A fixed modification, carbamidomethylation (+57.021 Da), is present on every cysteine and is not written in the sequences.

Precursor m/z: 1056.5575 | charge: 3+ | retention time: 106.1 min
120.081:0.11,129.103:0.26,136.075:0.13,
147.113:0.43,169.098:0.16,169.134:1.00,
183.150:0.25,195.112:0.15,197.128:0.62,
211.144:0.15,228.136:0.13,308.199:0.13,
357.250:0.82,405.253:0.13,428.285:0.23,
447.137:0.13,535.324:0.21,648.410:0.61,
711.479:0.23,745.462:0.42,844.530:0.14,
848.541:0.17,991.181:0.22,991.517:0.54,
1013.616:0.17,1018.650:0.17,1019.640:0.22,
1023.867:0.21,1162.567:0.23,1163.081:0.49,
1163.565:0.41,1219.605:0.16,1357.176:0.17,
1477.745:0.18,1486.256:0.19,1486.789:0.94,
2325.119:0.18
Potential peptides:
- VPPPIAGVLPAVSDEDSMENMGLHGLLAPLK (high, 90%)
Calculated monoisotopic mass: 3166.6406 Da | Error: +3.2 ppm | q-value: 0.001
Matched peaks:
120.081:0.11 <none>,129.103:0.26 <y1-H2O>,136.075:0.13 <none>,
147.113:0.43 <y1>,169.098:0.16 <none>,169.134:1.00 <a2>,
183.150:0.25 <none>,195.112:0.15 <none>,197.128:0.62 <b2>,
211.144:0.15 <none>,228.136:0.13 <int AGV>,308.199:0.13 <int PPI>,
357.250:0.82 <y3>,405.253:0.13 <int PPPI>,428.285:0.23 <y4>,
447.137:0.13 <int SDED>,535.324:0.21 <int PPIAGV>,648.410:0.61 <none>,
711.479:0.23 <y7>,745.462:0.42 <none>,844.530:0.14 <b9>,
848.541:0.17 <y8>,991.181:0.22 <y29^3+>,991.517:0.54 <y29^3+ isotope>,
1013.616:0.17 <none>,1018.650:0.17 <y10>,1019.640:0.22 <none>,
1023.867:0.21 <none>,1162.567:0.23 <y22^2+>,1163.081:0.49 <none>,
1163.565:0.41 <none>,1219.605:0.16 <none>,1357.176:0.17 <none>,
1477.745:0.18 <y29-NH3^2+>,1486.256:0.19 <y29^2+>,1486.789:0.94 <none>,
2325.119:0.18 <none>

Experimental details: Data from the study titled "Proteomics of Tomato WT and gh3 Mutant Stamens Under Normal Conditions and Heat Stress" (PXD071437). The sample was sourced from Solanum lycopersicum. Conditions of this sample: strain: Micro-Tom; material: stamens from 10 mm floral buds. Cleaved with trypsin. Spectra from Q Exactive.